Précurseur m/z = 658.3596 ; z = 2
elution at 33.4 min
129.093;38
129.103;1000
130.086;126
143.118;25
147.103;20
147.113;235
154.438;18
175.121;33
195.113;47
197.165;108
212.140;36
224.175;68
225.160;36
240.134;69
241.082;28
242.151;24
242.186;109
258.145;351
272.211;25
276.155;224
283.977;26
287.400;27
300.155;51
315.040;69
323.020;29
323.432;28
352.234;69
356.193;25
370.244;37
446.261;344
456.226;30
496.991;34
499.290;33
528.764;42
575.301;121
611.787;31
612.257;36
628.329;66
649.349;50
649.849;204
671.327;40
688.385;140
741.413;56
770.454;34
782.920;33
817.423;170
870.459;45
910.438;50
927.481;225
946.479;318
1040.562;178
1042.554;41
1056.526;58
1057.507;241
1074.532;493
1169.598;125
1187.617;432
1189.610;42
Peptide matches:
- KLQEELEGIQ(+0.98)K, 99%
Modifications: deamidation on Q10
Molecular formula: C57H98N14O21
Monoisotopic mass: 1314.7031 Da
Error: +1.2 ppm
Protein: Scavenger receptor class A member 3 (SCARA3, Q6AZY7)
Protein positions: 131-141
Protein's organism: Homo sapiens
Fragment annotation: 129.10 -> y1-H2O; 1074.53 -> y9; 1187.62 -> y10; 258.15 -> y2-H2O; 446.26 -> y4; 946.48 -> y8; 1057.51 -> y9-NH3; 147.11 -> y1; 927.48 -> b8; 276.16 -> y2; 649.85 -> parent-NH3^2; 1040.56 -> b9; 817.42 -> y7; 688.39 -> y6; 130.09 -> y1-NH3; 1169.60 -> b10; 575.30 -> y5; 242.19 -> b2; 352.23 -> b3-H2O; 224.18 -> b2-H2O; 628.33 -> b5; 1056.53 -> y9-H2O; 741.41 -> b6; 300.16 -> internal LEG; 910.44 -> b8-NH3; 649.35 -> parent-H2O^2; 870.46 -> b7; 528.76 -> y9-H2O^2; 370.24 -> b3; 225.16 -> b2-NH3; 499.29 -> b4; 242.15 -> internal LQ

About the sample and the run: Species of origin: Homo sapiens. Proteolytic enzyme: trypsin. For these spectra the fragmentation method was HCD.